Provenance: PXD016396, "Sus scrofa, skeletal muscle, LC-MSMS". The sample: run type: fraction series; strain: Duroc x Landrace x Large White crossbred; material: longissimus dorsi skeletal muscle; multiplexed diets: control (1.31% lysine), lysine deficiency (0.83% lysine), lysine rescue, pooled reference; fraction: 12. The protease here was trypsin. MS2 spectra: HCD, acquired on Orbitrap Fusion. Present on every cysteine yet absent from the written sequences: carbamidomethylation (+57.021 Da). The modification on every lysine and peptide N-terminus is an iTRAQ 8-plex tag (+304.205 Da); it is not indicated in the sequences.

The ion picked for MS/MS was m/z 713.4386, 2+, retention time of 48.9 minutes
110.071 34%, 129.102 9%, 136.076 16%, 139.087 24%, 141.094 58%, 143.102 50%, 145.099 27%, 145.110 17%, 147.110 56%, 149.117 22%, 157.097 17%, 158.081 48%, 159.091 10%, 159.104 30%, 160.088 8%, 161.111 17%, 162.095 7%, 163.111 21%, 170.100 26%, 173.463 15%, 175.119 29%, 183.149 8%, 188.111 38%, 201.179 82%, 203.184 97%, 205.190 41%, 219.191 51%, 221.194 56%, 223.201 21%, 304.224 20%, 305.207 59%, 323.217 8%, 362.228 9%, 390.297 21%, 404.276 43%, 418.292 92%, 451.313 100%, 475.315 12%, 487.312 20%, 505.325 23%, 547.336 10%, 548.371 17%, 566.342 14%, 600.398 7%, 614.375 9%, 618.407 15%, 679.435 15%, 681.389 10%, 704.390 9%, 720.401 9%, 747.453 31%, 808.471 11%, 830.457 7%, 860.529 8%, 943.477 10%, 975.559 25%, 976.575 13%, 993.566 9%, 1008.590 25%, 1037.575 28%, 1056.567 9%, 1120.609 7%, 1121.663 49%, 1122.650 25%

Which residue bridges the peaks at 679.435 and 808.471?
Gap: 129.036 | Match: glutamate (E) | Residue mass: 129.043

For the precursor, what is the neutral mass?
The value is 1424.863 Da, the product of (m/z − 1.00728) and 2.

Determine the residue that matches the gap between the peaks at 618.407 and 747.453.
The residue matching the gap of 129.046 is glutamate (E), residue mass 129.043.

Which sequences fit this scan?
ISLELDK, 98%

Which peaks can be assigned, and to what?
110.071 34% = unknown, 129.102 9% = unknown, 136.076 16% = unknown, 139.087 24% = unknown, 141.094 58% = unknown, 143.102 50% = unknown, 145.099 27% = unknown, 145.110 17% = unknown, 147.110 56% = unknown, 149.117 22% = unknown, 157.097 17% = unknown, 158.081 48% = unknown, 159.091 10% = unknown, 159.104 30% = unknown, 160.088 8% = unknown, 161.111 17% = unknown, 162.095 7% = unknown, 163.111 21% = unknown, 170.100 26% = unknown, 173.463 15% = unknown, 175.119 29% = unknown, 183.149 8% = unknown, 188.111 38% = unknown, 201.179 82% = unknown, 203.184 97% = unknown, 205.190 41% = unknown, 219.191 51% = unknown, 221.194 56% = unknown, 223.201 21% = unknown, 304.224 20% = unknown, 305.207 59% = unknown, 323.217 8% = unknown, 362.228 9% = unknown, 390.297 21% = a1, 404.276 43% = unknown, 418.292 92% = b1, 451.313 100% = y1, 475.315 12% = unknown, 487.312 20% = b2-H2O, 505.325 23% = b2, 547.336 10% = unknown, 548.371 17% = unknown, 566.342 14% = y2, 600.398 7% = b3-H2O, 614.375 9% = unknown, 618.407 15% = b3, 679.435 15% = y3, 681.389 10% = unknown, 704.390 9% = unknown, 720.401 9% = unknown, 747.453 31% = b4, 808.471 11% = y4, 830.457 7% = unknown, 860.529 8% = b5, 943.477 10% = unknown, 975.559 25% = b6, 976.575 13% = unknown, 993.566 9% = unknown, 1008.590 25% = y6, 1037.575 28% = unknown, 1056.567 9% = unknown, 1120.609 7% = unknown, 1121.663 49% = unknown, 1122.650 25% = unknown

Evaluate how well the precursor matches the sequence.
The calculated value is m/z 713.4423, and the resulting error is -5.2 ppm.